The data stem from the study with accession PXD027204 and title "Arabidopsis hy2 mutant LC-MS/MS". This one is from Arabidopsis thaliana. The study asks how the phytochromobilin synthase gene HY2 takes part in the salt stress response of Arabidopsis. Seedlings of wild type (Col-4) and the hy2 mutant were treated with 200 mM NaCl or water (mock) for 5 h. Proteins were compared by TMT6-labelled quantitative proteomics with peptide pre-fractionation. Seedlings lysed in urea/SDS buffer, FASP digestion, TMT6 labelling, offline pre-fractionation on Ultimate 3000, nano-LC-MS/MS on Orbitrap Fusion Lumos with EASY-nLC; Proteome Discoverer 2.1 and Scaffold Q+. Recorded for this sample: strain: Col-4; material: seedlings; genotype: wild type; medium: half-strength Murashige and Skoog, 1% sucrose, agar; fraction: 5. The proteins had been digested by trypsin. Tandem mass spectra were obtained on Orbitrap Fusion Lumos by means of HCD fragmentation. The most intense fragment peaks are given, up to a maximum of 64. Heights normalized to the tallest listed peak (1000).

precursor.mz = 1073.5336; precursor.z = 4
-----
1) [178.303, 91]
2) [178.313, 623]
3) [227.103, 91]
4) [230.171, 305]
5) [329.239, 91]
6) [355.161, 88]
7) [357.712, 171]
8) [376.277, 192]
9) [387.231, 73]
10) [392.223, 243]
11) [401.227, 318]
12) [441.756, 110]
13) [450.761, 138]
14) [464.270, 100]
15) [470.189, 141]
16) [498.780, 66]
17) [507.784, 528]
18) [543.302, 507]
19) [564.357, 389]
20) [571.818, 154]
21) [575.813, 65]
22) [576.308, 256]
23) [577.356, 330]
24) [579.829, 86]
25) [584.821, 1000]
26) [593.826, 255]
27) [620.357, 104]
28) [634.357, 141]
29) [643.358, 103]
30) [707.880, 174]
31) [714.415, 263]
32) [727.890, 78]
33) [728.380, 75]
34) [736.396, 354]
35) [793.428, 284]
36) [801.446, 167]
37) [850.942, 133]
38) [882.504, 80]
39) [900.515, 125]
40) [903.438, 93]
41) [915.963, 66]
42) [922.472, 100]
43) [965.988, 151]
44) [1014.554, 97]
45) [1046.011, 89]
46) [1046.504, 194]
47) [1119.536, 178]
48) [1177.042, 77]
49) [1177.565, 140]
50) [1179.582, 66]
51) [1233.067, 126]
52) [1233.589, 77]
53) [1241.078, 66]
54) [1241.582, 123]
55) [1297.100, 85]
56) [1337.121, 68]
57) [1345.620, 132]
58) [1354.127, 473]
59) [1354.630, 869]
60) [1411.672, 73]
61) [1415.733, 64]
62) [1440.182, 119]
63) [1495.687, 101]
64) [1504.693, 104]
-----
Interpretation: (+229.16)-YALHSVNATVEGLPEQDFC(+57.02)TEEK(+229.16)EYEGGDSTK(+229.16)
Confidence: almost certain, 99%
Formula: C178[13C]12H291N42[15N]3O65S | Theoretical neutral mass: 4290.0883 Da | From protein: Uncharacterized protein (At5g24460, A0A654G3Z0) | Protein's organism: Arabidopsis thaliana | Residues whose order the peaks leave open: Y1-A2, G12-L13, P14-E15, T20-E21, E22-Y25, G27-D29, S30-T31
Annotation:
-----
1) [178.303, 91] <unassigned>
2) [178.313, 623] <unassigned>
3) [227.103, 91] <internal PE>
4) [230.171, 305] <intact tag>
5) [329.239, 91] <unassigned>
6) [355.161, 88] <internal PEQ>
7) [357.712, 171] <b4++>
8) [376.277, 192] <y1>
9) [387.231, 73] <unassigned>
10) [392.223, 243] <b5-H2O++>
11) [401.227, 318] <b5++>
12) [441.756, 110] <b6-H2O++>
13) [450.761, 138] <b6++>
14) [464.270, 100] <b2>
15) [470.189, 141] <internal PEQD>
16) [498.780, 66] <b7-H2O++>
17) [507.784, 528] <b7++>
18) [543.302, 507] <b8++>
19) [564.357, 389] <y3>
20) [571.818, 154] <unassigned>
21) [575.813, 65] <unassigned>
22) [576.308, 256] <unassigned>
23) [577.356, 330] <b3>
24) [579.829, 86] <unassigned>
25) [584.821, 1000] <b9-H2O++>
26) [593.826, 255] <b9++>
27) [620.357, 104] <unassigned>
28) [634.357, 141] <b10-H2O++>
29) [643.358, 103] <b10++>
30) [707.880, 174] <b11++>
31) [714.415, 263] <b4>
32) [727.890, 78] <unassigned>
33) [728.380, 75] <unassigned>
34) [736.396, 354] <unassigned>
35) [793.428, 284] <y6>
36) [801.446, 167] <b5>
37) [850.942, 133] <y11++>
38) [882.504, 80] <b6-H2O>
39) [900.515, 125] <b6>
40) [903.438, 93] <unassigned>
41) [915.963, 66] <unassigned>
42) [922.472, 100] <y7>
43) [965.988, 151] <y13++>
44) [1014.554, 97] <b7>
45) [1046.011, 89] <y14++>
46) [1046.504, 194] <y14++ 13C>
47) [1119.536, 178] <y15++>
48) [1177.042, 77] <y16++>
49) [1177.565, 140] <unassigned>
50) [1179.582, 66] <unassigned>
51) [1233.067, 126] <unassigned>
52) [1233.589, 77] <unassigned>
53) [1241.078, 66] <y17++>
54) [1241.582, 123] <y17++ 13C>
55) [1297.100, 85] <y18-NH3++>
56) [1337.121, 68] <unassigned>
57) [1345.620, 132] <y19-NH3++>
58) [1354.127, 473] <y19++>
59) [1354.630, 869] <y19++ 13C>
60) [1411.672, 73] <unassigned>
61) [1415.733, 64] <unassigned>
62) [1440.182, 119] <unassigned>
63) [1495.687, 101] <unassigned>
64) [1504.693, 104] <unassigned>
-----